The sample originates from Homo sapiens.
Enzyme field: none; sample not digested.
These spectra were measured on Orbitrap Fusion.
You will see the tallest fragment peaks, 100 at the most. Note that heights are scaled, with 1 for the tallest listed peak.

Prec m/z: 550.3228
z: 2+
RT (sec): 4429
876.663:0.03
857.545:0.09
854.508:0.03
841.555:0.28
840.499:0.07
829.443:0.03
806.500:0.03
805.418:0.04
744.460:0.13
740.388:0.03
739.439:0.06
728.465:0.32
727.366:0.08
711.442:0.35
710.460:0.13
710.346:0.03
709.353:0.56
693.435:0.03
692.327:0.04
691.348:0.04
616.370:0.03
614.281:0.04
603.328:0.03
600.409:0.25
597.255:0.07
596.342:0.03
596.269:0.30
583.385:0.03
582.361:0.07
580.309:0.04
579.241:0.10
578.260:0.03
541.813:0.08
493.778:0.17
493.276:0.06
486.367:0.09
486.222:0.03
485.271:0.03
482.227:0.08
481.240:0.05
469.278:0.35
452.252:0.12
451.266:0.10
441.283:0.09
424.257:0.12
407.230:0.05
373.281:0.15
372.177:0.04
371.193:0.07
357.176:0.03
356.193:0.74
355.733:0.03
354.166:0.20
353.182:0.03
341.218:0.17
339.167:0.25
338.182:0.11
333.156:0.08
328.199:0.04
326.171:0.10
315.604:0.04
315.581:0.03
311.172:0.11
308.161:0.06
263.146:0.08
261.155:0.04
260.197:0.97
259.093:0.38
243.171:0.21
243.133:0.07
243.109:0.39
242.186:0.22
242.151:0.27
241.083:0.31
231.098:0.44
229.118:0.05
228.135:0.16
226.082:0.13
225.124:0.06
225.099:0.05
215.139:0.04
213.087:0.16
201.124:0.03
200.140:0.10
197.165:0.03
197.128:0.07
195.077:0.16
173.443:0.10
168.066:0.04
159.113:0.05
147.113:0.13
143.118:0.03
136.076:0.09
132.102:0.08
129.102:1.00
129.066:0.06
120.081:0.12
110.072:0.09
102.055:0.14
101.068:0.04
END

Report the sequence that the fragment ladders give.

Taking the precursor at m/z 550.3228 with its charge of 2+, we get a neutral mass of 1098.631 Da.

Beginning at water plus a proton (19.018), read the y ions from the C-terminus:
y1 132.102: +113.084 = L/I
y2 260.197: +128.095 = K
y3 373.281: +113.084 = L/I
y4 486.367: +113.086 = L/I
y5 600.409: +114.042 = N
y6 728.465: +128.056 = Q
y7 841.555: +113.090 = L/I
Beyond the last y ion, up to the whole peptide (MH+): 258.08 = a mass that would fit E + E

The b series goes from the N-terminus, and its starting value is a proton (1.007):
b2 259.093: +258.086 = a mass that would fit E + E
b3 372.177: +113.084 = L/I
b5 614.281: +242.104 = possibly N + Q
b6 727.366: +113.085 = L/I
The last b ion falls 354.26 short of MH+ minus water, which corresponds to a gap that this step does not resolve

That gives {258.086}LQNLLKL; these steps do not settle the rest. Read L as L or I.

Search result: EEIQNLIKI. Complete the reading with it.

- EE: calculated 258.085, observed 258.086
Peptide mass: 1098.628 Da (calculated).

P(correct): 0.99
Assigned peaks:
y1: 132.102
y2: 260.197
y3: 373.281
y4: 486.367
y5: 600.409
y6: 728.465
y7: 841.555
b2: 259.093
b3: 372.177
b5: 614.281
b6: 727.366
y2-H2O: 242.186
y2-NH3: 243.171
y5-NH3: 583.385
y6-NH3: 711.442
b2-H2O: 241.083
b3-H2O: 354.166
b4-H2O: 482.227
b5-H2O: 596.269
b5-NH3: 597.255
b6-H2O: 709.353
a1: 102.055
a2: 231.098
precursor-NH3²⁺: 541.813
internal-NL-CO: 200.140
internal-EI-CO: 215.139
internal-EI-H2O: 225.124
internal-NL: 228.135
internal-IQ: 242.151
internal-QN: 243.109
internal-EI: 243.133
internal-NLI: 341.218
internal-EIQ-H2O: 353.182
internal-IQN: 356.193
internal-EIQ: 371.193
internal-IQNL: 469.278